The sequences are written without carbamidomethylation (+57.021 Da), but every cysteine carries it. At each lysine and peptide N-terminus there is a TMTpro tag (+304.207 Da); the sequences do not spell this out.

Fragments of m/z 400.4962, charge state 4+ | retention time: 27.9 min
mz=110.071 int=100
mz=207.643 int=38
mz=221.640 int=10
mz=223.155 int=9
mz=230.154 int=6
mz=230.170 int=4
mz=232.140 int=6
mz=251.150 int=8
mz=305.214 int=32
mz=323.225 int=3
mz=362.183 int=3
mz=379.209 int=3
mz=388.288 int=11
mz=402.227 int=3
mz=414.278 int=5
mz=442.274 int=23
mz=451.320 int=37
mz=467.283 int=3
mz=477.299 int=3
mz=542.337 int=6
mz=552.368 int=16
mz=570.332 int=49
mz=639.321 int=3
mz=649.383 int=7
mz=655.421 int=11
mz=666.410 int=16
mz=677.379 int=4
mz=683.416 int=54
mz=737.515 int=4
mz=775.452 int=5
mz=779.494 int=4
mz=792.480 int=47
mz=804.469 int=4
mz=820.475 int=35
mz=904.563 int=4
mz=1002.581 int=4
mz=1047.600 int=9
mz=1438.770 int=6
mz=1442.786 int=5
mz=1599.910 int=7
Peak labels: 110.071 -> imm H | 683.416 -> b(3) | 570.332 -> b(2) | 792.480 -> a(4) | 451.320 -> y(1) | 820.475 -> b(4) | 305.214 -> intact tag | 442.274 -> b(1) | 552.368 -> y(2) | 666.410 -> y(3) | 655.421 -> a(3) | 221.640 -> b(1)²⁺ | 223.155 -> int. LH-CO | 1047.600 -> b(6) | 251.150 -> int. LH | 649.383 -> y(3)-NH3 | 542.337 -> a(2) | 414.278 -> a(1) | 779.494 -> y(4) | 379.209 -> int. QLH | 467.283 -> b(5)²⁺ | 402.227 -> b(4)-NH3²⁺
Potential peptides:
* HQLHINTK - 99%
Elemental formula: C59[13C]14H121N17[15N]4O18 | Precursor error: +0.5 ppm | Protein match: Microtubule-actin cross-linking factor 1 (Macf1, D3ZHV2) | Protein positions: 948-955 | Protein's organism: Rattus norvegicus | Measured neutral mass: 1597.956 Da | Order not shown by the fragments: none

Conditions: Source organism: Rattus norvegicus. Recorded for this sample: material: hippocampus; time: aged (70 weeks old at start); tmt mix: ethanol gavage and water gavage rats; fraction: 10. The protease used was trypsin. Spectrometer: Q Exactive HF.